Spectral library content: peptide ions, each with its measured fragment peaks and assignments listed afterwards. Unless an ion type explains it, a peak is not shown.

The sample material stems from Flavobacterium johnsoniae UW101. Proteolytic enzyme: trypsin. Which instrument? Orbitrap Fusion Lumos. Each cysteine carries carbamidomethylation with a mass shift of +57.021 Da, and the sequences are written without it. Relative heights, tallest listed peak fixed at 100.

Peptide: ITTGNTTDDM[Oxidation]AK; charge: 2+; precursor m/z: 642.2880
[
[129.10,45] y1-H2O,
[147.11,35] y1,
[187.14,100] a2,
[197.13,43] b2-H2O,
[273.12,26] internal TGN,
[298.17,29] b3-H2O,
[480.21,31] y4,
[531.24,26] y5-CH4SO,
[696.28,53] y6,
[733.33,42] y7-CH4SO,
[797.33,81] y7,
[904.39,45] y9-CH4SO,
[968.39,70] y9,
[1069.44,93] y10
]
Chance of being right: 99%